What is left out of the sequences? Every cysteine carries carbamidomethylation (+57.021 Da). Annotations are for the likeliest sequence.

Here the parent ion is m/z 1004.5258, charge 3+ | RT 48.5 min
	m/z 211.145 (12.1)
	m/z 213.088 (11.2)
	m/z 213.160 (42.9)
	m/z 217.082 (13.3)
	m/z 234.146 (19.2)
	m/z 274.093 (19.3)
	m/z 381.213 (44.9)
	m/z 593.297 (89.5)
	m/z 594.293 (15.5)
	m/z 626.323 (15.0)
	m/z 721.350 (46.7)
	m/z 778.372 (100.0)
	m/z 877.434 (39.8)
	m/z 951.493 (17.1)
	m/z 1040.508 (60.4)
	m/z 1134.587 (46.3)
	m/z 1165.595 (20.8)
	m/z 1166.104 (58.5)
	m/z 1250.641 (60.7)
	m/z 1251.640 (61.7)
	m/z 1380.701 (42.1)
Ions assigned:
211.15	internal PL
213.09	internal PD
213.16	b2
217.08	internal ES
234.15	y2
381.21	y3
593.30	y5
721.35	y7
778.37	y8
877.43	y9
1040.51	y10
1165.60	y21^2+
1166.10	b22-NH3^2+
1250.64	y12
1251.64	y12 isotope
1380.70	b26-H2O^2+
Peptide call: VLGESPVPHTM(ox)LNLKEPLYVGGAPDFSK
Reliability: 90%
Competing matches: none
PTMs: oxidation on M11 | Elemental formula: C137H215N33O41S | Calculated mass: 3010.5474 Da | Matched intensity: 86% | Bonds covered: 10 of 27

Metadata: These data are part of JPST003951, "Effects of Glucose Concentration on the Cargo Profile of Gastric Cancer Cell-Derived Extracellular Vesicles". Sample source (organism): Mus musculus. Recorded for this sample: strain: GAN-KP gastric cancer cells; material: extracellular vesicles from conditioned medium. Protease used: trypsin. Mass spectrometer: Q Exactive.